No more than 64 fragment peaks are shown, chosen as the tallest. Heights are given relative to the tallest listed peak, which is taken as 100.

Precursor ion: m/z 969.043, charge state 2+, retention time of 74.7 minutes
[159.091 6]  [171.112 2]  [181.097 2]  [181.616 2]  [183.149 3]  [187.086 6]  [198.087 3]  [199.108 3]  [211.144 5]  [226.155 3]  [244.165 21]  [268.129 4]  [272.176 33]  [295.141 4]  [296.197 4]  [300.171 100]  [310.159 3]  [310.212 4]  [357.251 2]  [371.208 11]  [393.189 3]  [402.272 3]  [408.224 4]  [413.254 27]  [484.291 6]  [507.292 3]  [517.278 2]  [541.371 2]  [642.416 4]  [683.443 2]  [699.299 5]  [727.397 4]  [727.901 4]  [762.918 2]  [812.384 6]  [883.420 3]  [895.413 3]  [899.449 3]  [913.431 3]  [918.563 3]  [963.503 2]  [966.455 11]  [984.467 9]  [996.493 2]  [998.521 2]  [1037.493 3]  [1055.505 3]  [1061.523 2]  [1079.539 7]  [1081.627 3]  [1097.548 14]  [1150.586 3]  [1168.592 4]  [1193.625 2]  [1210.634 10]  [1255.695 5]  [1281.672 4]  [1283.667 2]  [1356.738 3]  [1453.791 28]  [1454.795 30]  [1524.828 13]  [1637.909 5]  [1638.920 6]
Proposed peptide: IWIAPTSSYYLTALIPK - 0.99
Modifications: none
Elemental formula: C95H145N19O24
Theoretical neutral mass: 1936.0710 Da
Matched intensity: 70%
Bonds covered: 11 of 16
Source protein: Xaa-Pro aminopeptidase ApepP (ApepP, Q9VJG0)
Order not fixed by the main ion series: I1-W2, Y10-L11, A13-L14, P16-K17
Fragment annotation: {"y2+": 244.165, "y3+": 357.251, "y5+": 541.371, "y6+": 642.416, "y8+": 918.563, "y9+": 1081.627, "y11+": 1255.695, "y12+": 1356.738, "y13+": 1453.791, "y13++": 727.397, "y14+": 1524.828, "y14++": 762.918, "y15+": 1637.909, "b2+": 300.171, "b3+": 413.254, "b4+": 484.291, "y2-H2O+": 226.155, "a2+": 272.176, "int(PT-CO)": 171.112, "int(PT-H2O)": 181.097, "int(IP-CO)": 183.149, "int(PT)": 199.108, "int(IP)": 211.144, "int(WIA)": 371.208, "int(PTSSYY)": 699.299, "immonium W": 159.091, "y13++ iso1": 727.901, "y13+ iso1": 1454.795, "y15+ iso1": 1638.920}

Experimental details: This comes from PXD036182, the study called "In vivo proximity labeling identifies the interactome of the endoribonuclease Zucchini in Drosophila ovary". The sample under study is from Drosophila melanogaster. TurboID proximity labeling in Drosophila ovaries was used to map the proximal proteome of the piRNA biogenesis endoribonuclease Zucchini (Zuc). Biotinylated peptides from ovaries expressing Zuc-TurboID were compared with a control TurboID construct, here a nuclear export signal (NES) TurboID. Experimental condition: material: ovary; extract: streptavidin-enriched biotinylated peptides. Proteins were subjected to digestion with trypsin. Instrument and fragmentation method: Orbitrap Eclipse, HCD.